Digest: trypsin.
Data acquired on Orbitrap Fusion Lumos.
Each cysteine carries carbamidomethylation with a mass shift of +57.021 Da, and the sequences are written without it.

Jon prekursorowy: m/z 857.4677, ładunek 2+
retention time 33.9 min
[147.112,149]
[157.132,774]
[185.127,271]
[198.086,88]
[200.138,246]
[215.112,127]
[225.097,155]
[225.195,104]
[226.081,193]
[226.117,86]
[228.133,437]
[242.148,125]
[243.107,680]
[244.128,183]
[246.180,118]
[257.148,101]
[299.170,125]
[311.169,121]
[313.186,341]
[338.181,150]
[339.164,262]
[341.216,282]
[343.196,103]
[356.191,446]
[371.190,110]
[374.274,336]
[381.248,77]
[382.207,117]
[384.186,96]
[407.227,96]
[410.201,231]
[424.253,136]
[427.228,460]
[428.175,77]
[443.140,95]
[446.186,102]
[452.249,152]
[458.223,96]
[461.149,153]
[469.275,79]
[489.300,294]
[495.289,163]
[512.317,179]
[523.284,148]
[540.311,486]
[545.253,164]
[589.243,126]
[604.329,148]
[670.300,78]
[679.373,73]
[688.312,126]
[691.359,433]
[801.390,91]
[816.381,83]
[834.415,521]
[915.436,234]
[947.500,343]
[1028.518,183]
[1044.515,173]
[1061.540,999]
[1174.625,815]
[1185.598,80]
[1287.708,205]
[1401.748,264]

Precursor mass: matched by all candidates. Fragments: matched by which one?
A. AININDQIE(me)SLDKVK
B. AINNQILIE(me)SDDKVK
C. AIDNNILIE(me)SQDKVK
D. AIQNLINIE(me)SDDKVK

Final answer: D, AIQNLINIE(me)SDDKVK.

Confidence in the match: 90%
Labelled peaks: [(147.112, "y1"), (157.132, "a2"), (185.127, "b2"), (200.138, "NL-28 internal"), (215.112, "QN-28 internal"), (228.133, "NL internal"), (242.148, "IQ internal"), (243.107, "QN internal"), (244.128, "DK internal"), (246.180, "y2"), (257.148, "IE(me) internal"), (313.186, "b3"), (341.216, "NLI internal"), (343.196, "DKV internal"), (356.191, "IQN internal"), (371.190, "NIE(me) internal"), (374.274, "y3"), (410.201, "b4-17"), (427.228, "b4"), (446.186, "SDDK internal"), (458.223, "NIE(me)S internal"), (461.149, "E(me)SDD internal"), (469.275, "IQNL internal"), (489.300, "y4"), (512.317, "a5"), (523.284, "b5-17"), (540.311, "b5"), (604.329, "y5"), (691.359, "y6"), (834.415, "y7"), (947.500, "y8"), (1044.515, "y9-17"), (1061.540, "y9"), (1174.625, "y10"), (1287.708, "y11"), (1401.748, "y12")]